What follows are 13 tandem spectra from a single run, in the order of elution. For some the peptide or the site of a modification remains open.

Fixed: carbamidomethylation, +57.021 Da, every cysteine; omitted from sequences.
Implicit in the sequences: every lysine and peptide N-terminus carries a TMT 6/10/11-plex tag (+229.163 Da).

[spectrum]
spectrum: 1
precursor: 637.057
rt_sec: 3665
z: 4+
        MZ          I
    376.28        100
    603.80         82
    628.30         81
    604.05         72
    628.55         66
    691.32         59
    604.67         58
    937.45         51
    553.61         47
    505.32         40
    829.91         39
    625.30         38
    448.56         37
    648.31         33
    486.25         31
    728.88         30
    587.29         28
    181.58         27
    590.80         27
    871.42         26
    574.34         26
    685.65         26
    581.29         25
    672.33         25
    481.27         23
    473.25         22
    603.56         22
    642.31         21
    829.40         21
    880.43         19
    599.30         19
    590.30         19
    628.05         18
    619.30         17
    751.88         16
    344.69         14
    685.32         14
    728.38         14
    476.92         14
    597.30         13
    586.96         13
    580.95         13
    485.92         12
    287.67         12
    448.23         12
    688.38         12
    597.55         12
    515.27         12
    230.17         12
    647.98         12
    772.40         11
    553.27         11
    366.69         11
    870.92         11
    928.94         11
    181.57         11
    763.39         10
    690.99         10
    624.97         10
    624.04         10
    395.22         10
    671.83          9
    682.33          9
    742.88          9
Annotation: [(376.28, "y1"), (505.32, "y2"), (481.27, "b2"), (366.69, "b4(2+)"), (473.25, "b6(2+)"), (590.30, "b8(2+)"), (671.83, "b9(2+)"), (448.23, "b9(3+)"), (728.38, "b10(2+)"), (485.92, "b10(3+)"), (829.40, "b12(2+)"), (553.27, "b12(3+)"), (586.96, "b13(3+)"), (624.97, "b14(3+)"), (574.34, "y3-H3PO4"), (287.67, "y3-H3PO4(2+)"), (688.38, "y4-H3PO4"), (344.69, "y4-H3PO4(2+)"), (395.22, "y5-H3PO4(2+)"), (870.92, "b13-H2O(2+)"), (871.42, "b13-NH3(2+)"), (230.17, "whole tag"), (448.56, "b9(3+) M+1"), (486.25, "b10(3+) M+1"), (553.61, "b12(3+) M+1"), (587.29, "b13(3+) M+1"), (590.80, "b8(2+) M+1"), (625.30, "b14(3+) M+1"), (728.88, "b10(2+) M+1"), (829.91, "b12(2+) M+1")]
Suggested sequence: NHHNNVPHYISDTNS[+79.9663]EK via the M+1 peak, 0.99

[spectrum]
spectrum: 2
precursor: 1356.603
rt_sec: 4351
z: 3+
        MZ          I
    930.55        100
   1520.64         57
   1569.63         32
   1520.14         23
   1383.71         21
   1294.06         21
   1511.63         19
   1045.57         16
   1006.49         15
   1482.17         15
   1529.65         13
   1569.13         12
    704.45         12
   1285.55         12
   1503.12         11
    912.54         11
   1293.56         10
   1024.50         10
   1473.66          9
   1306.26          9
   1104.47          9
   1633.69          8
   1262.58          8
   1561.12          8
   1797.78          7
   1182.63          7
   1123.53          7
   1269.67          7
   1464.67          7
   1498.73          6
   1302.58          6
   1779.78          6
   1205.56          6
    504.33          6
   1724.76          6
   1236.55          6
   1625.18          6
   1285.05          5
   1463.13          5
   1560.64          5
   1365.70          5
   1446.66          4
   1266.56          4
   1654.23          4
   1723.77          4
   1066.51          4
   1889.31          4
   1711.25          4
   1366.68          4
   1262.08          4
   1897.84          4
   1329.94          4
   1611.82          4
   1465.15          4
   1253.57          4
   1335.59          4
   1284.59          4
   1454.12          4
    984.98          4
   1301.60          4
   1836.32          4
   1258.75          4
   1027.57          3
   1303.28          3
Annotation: [(504.33, "y2"), (704.45, "y4"), (930.55, "y6"), (1045.57, "y7"), (1182.63, "y8"), (1269.67, "y9"), (1383.71, "y10"), (1498.73, "y11"), (1611.82, "y12"), (984.98, "y15(2+)"), (1066.51, "y16(2+)"), (1123.53, "y17(2+)"), (1262.08, "y19(2+)"), (1482.17, "y22(2+)"), (1104.47, "b7"), (1569.13, "b23(2+)"), (912.54, "y6-H2O"), (1027.57, "y7-H2O"), (1365.70, "y10-H2O"), (1366.68, "y10-NH3"), (1253.57, "y19-NH3(2+)"), (1473.66, "y22-NH3(2+)"), (1006.49, "b7-H3PO4"), (1446.66, "b10-H3PO4"), (1723.77, "b12-H3PO4"), (1293.56, "b19-H3PO4(2+)"), (1520.14, "b23-H3PO4(2+)"), (1262.58, "y19(2+) M+1"), (1294.06, "b19-H3PO4(2+) M+1"), (1520.64, "b23-H3PO4(2+) M+1"), (1569.63, "b23(2+) M+1"), (1724.76, "b12-H3PO4 M+1")]
Suggested sequence: S[+79.9663]IHNNNDYNYNYNYNNELDNSHDPESIQK via the M+1 peak, 0.99

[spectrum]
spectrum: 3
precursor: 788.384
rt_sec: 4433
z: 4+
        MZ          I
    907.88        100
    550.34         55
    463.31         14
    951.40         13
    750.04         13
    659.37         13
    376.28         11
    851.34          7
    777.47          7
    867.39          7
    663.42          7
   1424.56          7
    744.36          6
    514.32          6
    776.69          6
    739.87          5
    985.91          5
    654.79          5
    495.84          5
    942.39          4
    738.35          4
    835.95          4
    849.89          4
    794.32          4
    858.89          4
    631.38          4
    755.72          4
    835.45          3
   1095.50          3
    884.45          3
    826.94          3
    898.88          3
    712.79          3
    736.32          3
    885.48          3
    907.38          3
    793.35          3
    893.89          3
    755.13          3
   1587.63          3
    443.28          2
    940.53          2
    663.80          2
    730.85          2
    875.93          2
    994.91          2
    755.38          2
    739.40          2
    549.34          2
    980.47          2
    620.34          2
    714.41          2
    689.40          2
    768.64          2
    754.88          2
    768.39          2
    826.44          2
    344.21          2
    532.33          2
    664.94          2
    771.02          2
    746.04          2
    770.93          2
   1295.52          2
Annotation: [(376.28, "y1"), (495.84, "y5(2+)"), (738.35, "b4"), (867.39, "b5"), (980.47, "b6"), (1095.50, "b7"), (770.93, "y10-H3PO4(2+)"), (835.45, "y11-H3PO4(2+)"), (875.93, "y11-NH3(2+)"), (835.95, "y11-H3PO4(2+) M+1")]
Suggested sequence: DETYEIDSTVENDS[+79.9663]HDGSLKK via the M+1 peak, 0.80 / DETYEIDSTVENDSHDGS[+79.9663]LKK via the M+1 peak, 0.05

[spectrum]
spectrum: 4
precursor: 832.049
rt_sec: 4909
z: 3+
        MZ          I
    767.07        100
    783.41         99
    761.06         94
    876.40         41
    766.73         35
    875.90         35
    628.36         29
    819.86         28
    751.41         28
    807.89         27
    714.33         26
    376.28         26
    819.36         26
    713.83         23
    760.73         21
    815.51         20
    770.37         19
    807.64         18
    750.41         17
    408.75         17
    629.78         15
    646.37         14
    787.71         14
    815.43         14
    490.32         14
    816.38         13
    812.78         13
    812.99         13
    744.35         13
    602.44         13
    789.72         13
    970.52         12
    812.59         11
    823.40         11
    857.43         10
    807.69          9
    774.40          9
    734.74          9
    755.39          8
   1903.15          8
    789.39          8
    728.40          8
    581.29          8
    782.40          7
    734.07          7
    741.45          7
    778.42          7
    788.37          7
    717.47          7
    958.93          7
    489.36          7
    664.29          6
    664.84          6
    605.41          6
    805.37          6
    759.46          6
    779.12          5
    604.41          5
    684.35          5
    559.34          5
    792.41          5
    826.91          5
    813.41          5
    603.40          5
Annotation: [(376.28, "y1"), (490.32, "y2"), (744.35, "y4"), (857.43, "y5"), (970.52, "y6"), (408.75, "b3(2+)"), (629.78, "b6(2+)"), (819.36, "b9(2+)"), (875.90, "b10(2+)"), (559.34, "y3-H3PO4"), (646.37, "y4-H3PO4"), (759.46, "y5-H3PO4"), (664.29, "b7-H3PO4(2+)"), (713.83, "b8-H3PO4(2+)"), (770.37, "b9-H3PO4(2+)"), (826.91, "b10-H3PO4(2+)"), (714.33, "b8-H3PO4(2+) M+1"), (819.86, "b9(2+) M+1"), (876.40, "b10(2+) M+1")]
Suggested sequence: KNDS[+79.9663]CDS[+79.9663]VIISS[+79.9663]NK, 0.90 / KNDS[+79.9663]CDS[+79.9663]VIIS[+79.9663]SNK, 0.05

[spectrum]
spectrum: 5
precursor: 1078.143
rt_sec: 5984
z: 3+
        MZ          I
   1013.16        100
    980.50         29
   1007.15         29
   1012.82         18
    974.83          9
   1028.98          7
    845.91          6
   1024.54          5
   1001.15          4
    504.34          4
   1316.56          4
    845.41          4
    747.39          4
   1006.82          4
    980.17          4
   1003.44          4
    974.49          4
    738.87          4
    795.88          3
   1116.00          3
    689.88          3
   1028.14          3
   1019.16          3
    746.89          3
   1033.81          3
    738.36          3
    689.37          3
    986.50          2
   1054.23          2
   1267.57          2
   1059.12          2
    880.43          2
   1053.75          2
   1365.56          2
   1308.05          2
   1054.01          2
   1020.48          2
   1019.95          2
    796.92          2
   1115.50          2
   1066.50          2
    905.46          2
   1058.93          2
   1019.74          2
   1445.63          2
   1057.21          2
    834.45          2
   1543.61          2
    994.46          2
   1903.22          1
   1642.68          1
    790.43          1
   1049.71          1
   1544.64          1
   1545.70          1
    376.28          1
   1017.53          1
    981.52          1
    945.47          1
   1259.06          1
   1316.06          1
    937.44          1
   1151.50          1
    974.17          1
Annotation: [(376.28, "y1"), (504.34, "y2"), (834.45, "y5"), (981.52, "y6"), (1543.61, "y10"), (1642.68, "y11"), (1115.50, "y14(2+)"), (1003.44, "b6"), (738.36, "b8(2+)"), (795.88, "b9(2+)"), (845.41, "b10(2+)"), (1445.63, "y10-H3PO4"), (1066.50, "y14-H3PO4(2+)"), (790.43, "b5-H3PO4"), (905.46, "b6-H3PO4"), (689.37, "b8-H3PO4(2+)"), (746.89, "b9-H3PO4(2+)"), (1316.06, "b18-H3PO4(2+)"), (689.88, "b8-H3PO4(2+) M+1"), (738.87, "b8(2+) M+1"), (747.39, "b9-H3PO4(2+) M+1"), (845.91, "b10(2+) M+1"), (1116.00, "y14(2+) M+1")]
Suggested sequence: TNIYS[+79.9663]DKDDVS[+79.9663]NNS[+79.9663]FTNDQK, 0.60 / T[+79.9663]NIYSDKDDVS[+79.9663]NNS[+79.9663]FTNDQK, 0.25

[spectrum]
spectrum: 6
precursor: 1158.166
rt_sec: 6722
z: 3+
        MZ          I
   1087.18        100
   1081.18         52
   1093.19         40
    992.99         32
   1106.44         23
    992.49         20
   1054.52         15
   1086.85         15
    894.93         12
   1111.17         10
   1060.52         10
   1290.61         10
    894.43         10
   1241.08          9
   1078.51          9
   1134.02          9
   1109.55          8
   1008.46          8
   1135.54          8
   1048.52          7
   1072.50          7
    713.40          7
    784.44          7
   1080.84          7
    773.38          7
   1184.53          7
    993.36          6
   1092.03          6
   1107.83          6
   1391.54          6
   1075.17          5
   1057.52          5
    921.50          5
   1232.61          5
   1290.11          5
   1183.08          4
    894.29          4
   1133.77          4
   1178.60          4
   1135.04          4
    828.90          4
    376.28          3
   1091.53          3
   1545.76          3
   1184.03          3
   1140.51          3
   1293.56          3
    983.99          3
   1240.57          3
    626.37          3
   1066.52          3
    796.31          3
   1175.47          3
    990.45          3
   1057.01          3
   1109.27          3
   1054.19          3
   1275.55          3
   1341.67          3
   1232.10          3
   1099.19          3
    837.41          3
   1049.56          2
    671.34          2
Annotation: [(376.28, "y1"), (626.37, "y3"), (713.40, "y4"), (784.44, "y5"), (921.50, "y6"), (1049.56, "y7"), (1178.60, "y8"), (1341.67, "y9"), (671.34, "y9(2+)"), (1545.76, "y11"), (773.38, "y11(2+)"), (837.41, "y12(2+)"), (894.43, "y13(2+)"), (992.49, "y15(2+)"), (1057.01, "y16(2+)"), (1140.51, "y17(2+)"), (1184.03, "y18(2+)"), (1240.57, "y19(2+)"), (1290.11, "y20(2+)"), (894.29, "b5"), (993.36, "b6"), (1106.44, "b7"), (828.90, "y12-NH3(2+)"), (983.99, "y15-NH3(2+)"), (1091.53, "y17-H3PO4(2+)"), (1135.04, "y18-H3PO4(2+)"), (796.31, "b5-H3PO4"), (1008.46, "b7-H3PO4"), (1175.47, "b8-H2O"), (1391.54, "b10-H3PO4"), (894.93, "y13(2+) M+1"), (992.99, "y15(2+) M+1"), (1057.52, "y16(2+) M+1"), (1092.03, "y17-H3PO4(2+) M+1"), (1135.54, "y18-H3PO4(2+) M+1"), (1184.53, "y18(2+) M+1"), (1290.61, "y20(2+) M+1")]
Suggested sequence: S[+79.9663]NTS[+79.9663]DVLSS[+79.9663]EPVNQGFYEQHASSYK, 0.35 / SNT[+79.9663]S[+79.9663]DVLSS[+79.9663]EPVNQGFYEQHASSYK, 0.30 / S[+79.9663]NT[+79.9663]SDVLSS[+79.9663]EPVNQGFYEQHASSYK, 0.25

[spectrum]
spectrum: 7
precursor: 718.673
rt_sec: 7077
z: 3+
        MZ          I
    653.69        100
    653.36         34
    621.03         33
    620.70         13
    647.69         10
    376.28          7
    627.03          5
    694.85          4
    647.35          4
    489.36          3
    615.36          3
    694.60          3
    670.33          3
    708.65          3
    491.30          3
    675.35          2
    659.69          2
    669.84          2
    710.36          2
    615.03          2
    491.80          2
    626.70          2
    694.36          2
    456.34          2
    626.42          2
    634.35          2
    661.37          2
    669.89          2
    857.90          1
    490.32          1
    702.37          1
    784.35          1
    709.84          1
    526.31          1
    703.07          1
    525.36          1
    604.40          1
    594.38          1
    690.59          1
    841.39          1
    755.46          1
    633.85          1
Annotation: [(376.28, "y1"), (489.36, "y2"), (626.42, "y3"), (755.46, "y4"), (491.80, "y6(2+)"), (456.34, "b2"), (526.31, "y7-H3PO4(2+)"), (633.85, "y9-H3PO4(2+)"), (525.36, "b3-H3PO4"), (784.35, "b11-H3PO4(2+)"), (634.35, "y9-H3PO4(2+) M+1")]
Suggested sequence: LLS[+79.9663]S[+79.9663]SQS[+79.9663]NIEHIK, 0.65 / LLS[+79.9663]SS[+79.9663]QS[+79.9663]NIEHIK, 0.15 / LLS[+79.9663]S[+79.9663]S[+79.9663]QSNIEHIK, 0.05

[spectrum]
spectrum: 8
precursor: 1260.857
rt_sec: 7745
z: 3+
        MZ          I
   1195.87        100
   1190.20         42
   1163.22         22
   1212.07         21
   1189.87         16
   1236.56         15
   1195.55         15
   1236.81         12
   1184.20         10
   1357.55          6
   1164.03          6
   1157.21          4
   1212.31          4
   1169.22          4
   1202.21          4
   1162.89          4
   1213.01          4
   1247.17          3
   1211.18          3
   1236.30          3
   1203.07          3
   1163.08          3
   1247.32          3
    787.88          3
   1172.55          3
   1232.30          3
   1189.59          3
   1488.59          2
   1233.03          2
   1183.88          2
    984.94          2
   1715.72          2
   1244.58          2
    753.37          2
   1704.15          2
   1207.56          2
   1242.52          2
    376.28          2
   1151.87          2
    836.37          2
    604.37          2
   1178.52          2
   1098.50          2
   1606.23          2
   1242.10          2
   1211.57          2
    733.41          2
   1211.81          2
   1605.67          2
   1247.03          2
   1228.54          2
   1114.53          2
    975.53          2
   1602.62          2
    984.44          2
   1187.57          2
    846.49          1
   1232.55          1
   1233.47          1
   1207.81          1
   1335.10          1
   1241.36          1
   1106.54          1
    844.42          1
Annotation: [(376.28, "y1"), (604.37, "y3"), (733.41, "y4"), (846.49, "y5"), (975.53, "y6"), (836.37, "y11(2+)"), (1242.52, "b8"), (1357.55, "b9"), (1488.59, "b10"), (1602.62, "b11"), (1715.72, "b12"), (984.44, "y14-H3PO4(2+)"), (984.94, "y14-H3PO4(2+) M+1")]
Suggested sequence: MQMNNS[+79.9663]NIDMNLS[+79.9663]NIS[+79.9663]YNHDELENNK, 0.60 / MQMNNS[+79.9663]NIDMNLS[+79.9663]NISY[+79.9663]NHDELENNK, 0.20

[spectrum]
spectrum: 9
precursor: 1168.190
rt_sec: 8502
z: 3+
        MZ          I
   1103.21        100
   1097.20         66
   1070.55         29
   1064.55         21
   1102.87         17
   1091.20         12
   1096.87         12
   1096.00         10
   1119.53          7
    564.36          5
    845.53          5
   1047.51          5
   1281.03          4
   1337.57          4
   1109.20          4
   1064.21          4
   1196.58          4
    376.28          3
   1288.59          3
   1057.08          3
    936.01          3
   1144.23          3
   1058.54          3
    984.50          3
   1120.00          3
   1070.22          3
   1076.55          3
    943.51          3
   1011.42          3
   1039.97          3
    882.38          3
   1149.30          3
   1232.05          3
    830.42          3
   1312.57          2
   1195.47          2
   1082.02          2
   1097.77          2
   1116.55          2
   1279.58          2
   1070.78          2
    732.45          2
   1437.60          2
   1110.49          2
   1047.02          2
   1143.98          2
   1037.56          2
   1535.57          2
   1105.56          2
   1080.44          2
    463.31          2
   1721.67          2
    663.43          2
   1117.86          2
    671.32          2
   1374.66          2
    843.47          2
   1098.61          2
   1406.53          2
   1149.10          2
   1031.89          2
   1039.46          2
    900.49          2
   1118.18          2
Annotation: [(376.28, "y1"), (463.31, "y2"), (564.36, "y3"), (663.43, "y4"), (830.42, "y5"), (943.51, "y6"), (1058.54, "y7"), (1312.57, "y9"), (984.50, "y13(2+)"), (1105.56, "y15(2+)"), (882.38, "b5"), (1011.42, "b6"), (1406.53, "b9"), (1535.57, "b10"), (1039.46, "b13(2+)"), (1096.00, "b14(2+)"), (732.45, "y5-H3PO4"), (845.53, "y6-H3PO4"), (671.32, "b4-H3PO4"), (1080.44, "b7-H3PO4"), (1195.47, "b8-H3PO4"), (1437.60, "b10-H3PO4"), (1047.02, "b14-H3PO4(2+)"), (1047.51, "b14-H3PO4(2+) M+1")]
Suggested sequence: ENS[+79.9663]EIES[+79.9663]DIEANKIS[+79.9663]SDIS[+79.9663]VTSK, 0.50 / ENS[+79.9663]EIES[+79.9663]DIEANKISS[+79.9663]DIS[+79.9663]VTSK, 0.45

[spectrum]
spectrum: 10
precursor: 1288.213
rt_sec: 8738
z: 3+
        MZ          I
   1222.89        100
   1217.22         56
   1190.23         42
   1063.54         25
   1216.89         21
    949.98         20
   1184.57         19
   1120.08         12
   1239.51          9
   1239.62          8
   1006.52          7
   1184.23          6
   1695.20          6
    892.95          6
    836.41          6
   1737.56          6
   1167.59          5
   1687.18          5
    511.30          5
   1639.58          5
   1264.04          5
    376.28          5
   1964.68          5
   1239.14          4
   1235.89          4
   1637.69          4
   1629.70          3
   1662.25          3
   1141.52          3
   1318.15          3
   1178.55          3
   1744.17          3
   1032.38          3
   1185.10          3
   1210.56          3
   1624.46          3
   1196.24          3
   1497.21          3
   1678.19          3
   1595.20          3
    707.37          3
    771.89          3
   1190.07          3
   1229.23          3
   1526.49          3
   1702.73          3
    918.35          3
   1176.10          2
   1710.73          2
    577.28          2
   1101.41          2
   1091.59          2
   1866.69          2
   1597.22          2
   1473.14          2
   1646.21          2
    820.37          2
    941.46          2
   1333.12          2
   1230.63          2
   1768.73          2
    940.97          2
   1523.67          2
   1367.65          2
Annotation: [(376.28, "y1"), (511.30, "y6(2+)"), (707.37, "y9(2+)"), (771.89, "y10(2+)"), (836.41, "y11(2+)"), (892.95, "y12(2+)"), (949.98, "y13(2+)"), (1006.52, "y14(2+)"), (1063.54, "y15(2+)"), (1120.08, "y16(2+)"), (1473.14, "y21(2+)"), (1678.19, "y24(2+)"), (918.35, "b5"), (1032.38, "b6"), (1624.46, "b10"), (1737.56, "b11"), (1964.68, "b13"), (1744.17, "b25(2+)"), (940.97, "y13-H2O(2+)"), (941.46, "y13-NH3(2+)"), (1176.10, "y17-NH3(2+)"), (1710.73, "y25-H3PO4(2+)"), (577.28, "b3-H3PO4"), (820.37, "b5-H3PO4"), (1101.41, "b7-H3PO4"), (1526.49, "b10-H3PO4"), (1639.58, "b11-H3PO4"), (1866.69, "b13-H3PO4"), (1695.20, "b25-H3PO4(2+)")]
Suggested sequence: DYS[+79.9663]NENS[+79.9663]S[+79.9663]EEININIEENYDRFNIDK, 0.98

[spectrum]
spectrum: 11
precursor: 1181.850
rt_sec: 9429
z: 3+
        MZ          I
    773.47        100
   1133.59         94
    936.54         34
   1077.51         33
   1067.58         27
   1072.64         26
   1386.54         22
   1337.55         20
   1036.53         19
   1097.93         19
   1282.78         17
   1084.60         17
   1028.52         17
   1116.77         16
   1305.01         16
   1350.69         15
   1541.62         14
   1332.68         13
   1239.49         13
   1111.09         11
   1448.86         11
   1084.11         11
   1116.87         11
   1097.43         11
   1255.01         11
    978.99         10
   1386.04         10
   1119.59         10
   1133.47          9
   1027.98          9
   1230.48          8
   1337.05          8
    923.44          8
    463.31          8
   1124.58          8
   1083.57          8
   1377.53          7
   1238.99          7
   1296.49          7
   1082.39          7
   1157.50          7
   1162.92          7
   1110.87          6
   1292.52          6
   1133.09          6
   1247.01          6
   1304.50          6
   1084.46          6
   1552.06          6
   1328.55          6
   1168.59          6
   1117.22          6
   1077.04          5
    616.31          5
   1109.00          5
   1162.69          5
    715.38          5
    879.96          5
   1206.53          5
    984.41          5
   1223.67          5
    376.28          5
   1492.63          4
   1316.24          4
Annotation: [(376.28, "y1"), (463.31, "y2"), (773.47, "y5"), (936.54, "y6"), (1067.58, "y7"), (1223.67, "y9"), (923.44, "b6"), (1036.53, "b7"), (1332.68, "b10-H3PO4")]
Suggested sequence: TTT[+79.9663]PNVINS[+79.9663]ISM[+15.9949]ES[+79.9663]MNDGVMYPNVSK, 0.30 / TTT[+79.9663]PNVINSIS[+79.9663]M[+15.9949]ES[+79.9663]MNDGVMYPNVSK, 0.20 / TTT[+79.9663]PNVINS[+79.9663]IS[+79.9663]M[+15.9949]ESMNDGVMYPNVSK, 0.15

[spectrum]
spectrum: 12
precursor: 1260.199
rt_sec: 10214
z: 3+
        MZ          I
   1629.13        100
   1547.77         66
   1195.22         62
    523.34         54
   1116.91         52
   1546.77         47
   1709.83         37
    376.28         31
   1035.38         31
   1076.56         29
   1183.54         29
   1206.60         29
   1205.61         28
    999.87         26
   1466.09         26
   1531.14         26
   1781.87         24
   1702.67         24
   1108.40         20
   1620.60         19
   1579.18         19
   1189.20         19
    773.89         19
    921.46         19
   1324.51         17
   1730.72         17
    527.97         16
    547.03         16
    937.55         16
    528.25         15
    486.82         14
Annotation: [(376.28, "y1"), (523.34, "y2"), (999.87, "y13(2+)"), (1035.38, "y14(2+)"), (1116.91, "y15(2+)"), (1076.56, "b7"), (1205.61, "b8"), (1546.77, "b11"), (1709.83, "b12"), (1108.40, "y15-NH3(2+)"), (1206.60, "b8 M+1"), (1547.77, "b11 M+1")]
Suggested sequence: NYDNINLENNIYATNNCS[+79.9663]S[+79.9663]S[+79.9663]EENIFK, 0.35 / NYDNINLENNIYAT[+79.9663]NNCSS[+79.9663]S[+79.9663]EENIFK, 0.15 / NYDNINLENNIYAT[+79.9663]NNCS[+79.9663]SS[+79.9663]EENIFK, 0.15 / NYDNINLENNIYAT[+79.9663]NNCS[+79.9663]S[+79.9663]SEENIFK, 0.15

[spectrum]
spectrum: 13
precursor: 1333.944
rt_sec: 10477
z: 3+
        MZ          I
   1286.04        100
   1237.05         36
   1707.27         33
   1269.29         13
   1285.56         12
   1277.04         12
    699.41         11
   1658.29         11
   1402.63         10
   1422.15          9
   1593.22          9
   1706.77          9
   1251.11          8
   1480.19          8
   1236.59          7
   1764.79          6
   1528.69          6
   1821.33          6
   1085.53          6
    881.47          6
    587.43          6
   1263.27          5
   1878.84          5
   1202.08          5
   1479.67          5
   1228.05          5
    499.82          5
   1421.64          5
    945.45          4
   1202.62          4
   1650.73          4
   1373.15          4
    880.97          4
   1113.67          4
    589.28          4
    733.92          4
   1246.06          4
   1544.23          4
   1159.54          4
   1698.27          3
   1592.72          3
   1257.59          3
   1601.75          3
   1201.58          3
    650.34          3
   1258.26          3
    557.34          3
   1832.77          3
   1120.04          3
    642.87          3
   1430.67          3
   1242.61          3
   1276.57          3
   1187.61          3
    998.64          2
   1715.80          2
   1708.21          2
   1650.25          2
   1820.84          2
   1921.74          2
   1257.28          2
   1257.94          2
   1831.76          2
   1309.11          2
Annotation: [(589.28, "y5"), (945.45, "y8"), (1159.54, "y10"), (1402.63, "y12"), (1831.76, "y15"), (587.43, "b1"), (998.64, "b5"), (499.82, "b5(2+)"), (1832.77, "y15 M+1")]
Suggested sequence: KPSNINGNIS[+79.9663]PVS[+79.9663]ELS[+79.9663]YVDQDVQDIDLDNL, 0.40 / KPSNINGNIS[+79.9663]PVS[+79.9663]ELSY[+79.9663]VDQDVQDIDLDNL, 0.05

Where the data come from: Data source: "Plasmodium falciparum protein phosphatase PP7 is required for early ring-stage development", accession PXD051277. The biological material was derived from Plasmodium falciparum 3D7. Recorded for this sample: strain: 3D7 DiCre PP7-HA:loxP; material: schizonts (saponin-lysed parasite pellet); medium: RPMI 1640 with Albumax II in human erythrocytes; extract: SMOAC phosphopeptide enrichment, basic reversed-phase fractionation; tmt channels: vehicle (DMSO) vs rapamycin-induced PP7 disruption, 5 each; fraction: fraction 4. Cleavage enzyme: trypsin. Peptides were fragmented with CID and the spectra were recorded on Orbitrap Eclipse.